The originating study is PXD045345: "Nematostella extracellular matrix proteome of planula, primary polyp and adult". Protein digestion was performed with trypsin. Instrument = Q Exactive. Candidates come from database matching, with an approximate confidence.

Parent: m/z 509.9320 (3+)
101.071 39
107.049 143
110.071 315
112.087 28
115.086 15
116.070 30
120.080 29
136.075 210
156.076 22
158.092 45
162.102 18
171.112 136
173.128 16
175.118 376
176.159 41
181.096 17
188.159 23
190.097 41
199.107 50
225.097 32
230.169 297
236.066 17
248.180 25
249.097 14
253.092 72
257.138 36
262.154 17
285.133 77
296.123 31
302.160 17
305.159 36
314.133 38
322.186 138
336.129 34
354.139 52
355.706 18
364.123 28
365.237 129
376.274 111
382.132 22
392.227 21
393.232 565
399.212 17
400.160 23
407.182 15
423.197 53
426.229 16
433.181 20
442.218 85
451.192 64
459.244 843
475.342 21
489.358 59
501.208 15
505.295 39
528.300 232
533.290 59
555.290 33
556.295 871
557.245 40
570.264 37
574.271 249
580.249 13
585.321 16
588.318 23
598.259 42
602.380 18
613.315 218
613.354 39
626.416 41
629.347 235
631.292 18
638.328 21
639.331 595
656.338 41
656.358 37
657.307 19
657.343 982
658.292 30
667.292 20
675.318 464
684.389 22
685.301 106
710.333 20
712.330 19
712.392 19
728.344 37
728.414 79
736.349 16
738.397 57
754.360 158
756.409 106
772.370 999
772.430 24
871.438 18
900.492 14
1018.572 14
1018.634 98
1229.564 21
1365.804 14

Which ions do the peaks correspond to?
110.071 -> immonium H | 112.087 -> immonium R-17 | 120.080 -> immonium F | 136.075 -> immonium Y | 158.092 -> y1-17 | 171.112 -> internal PT-28 | 175.118 -> y1 | 181.096 -> internal PT-18 | 199.107 -> internal PT | 225.097 -> internal DH-28 | 230.169 -> whole tag | 253.092 -> internal DH | 257.138 -> internal HF-28 | 285.133 -> internal HF | 296.123 -> internal PTD-18 | 305.159 -> y2-17 | 314.133 -> internal PTD | 322.186 -> y2 | 336.129 -> internal TDH-18 | 354.139 -> internal TDH | 365.237 -> a1 | 393.232 -> b1 | 400.160 -> internal DHF | 442.218 -> y3-17 | 451.192 -> internal PTDH | 459.244 -> y3 | 501.208 -> internal TDHF | 528.300 -> a2 | 556.295 -> b2 | 557.245 -> y4-17 | 574.271 -> y4 | 598.259 -> internal PTDHF | 629.347 -> a3 | 639.331 -> b3-18 | 657.307 -> y5-18 | 657.343 -> b3 | 658.292 -> y5-17 | 675.318 -> y5 | 728.414 -> a4 | 738.397 -> b4-18 | 754.360 -> y6-18 | 756.409 -> b4 | 772.370 -> y6 | 871.438 -> y7

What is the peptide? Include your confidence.
(+229.16)-YYTVPTDHFR
ID confidence: 99%

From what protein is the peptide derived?
phosphoenolpyruvate mutase (NEMVEDRAFT_v1g189422, A7SG07), residues 206 to 215.

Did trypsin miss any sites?
No.

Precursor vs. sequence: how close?
The error is +1.4 ppm relative to the theoretical m/z of 509.9313.

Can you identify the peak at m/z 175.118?
The peak at m/z 175.118 is the ion y1, which here means the last residue (R), charge 1+.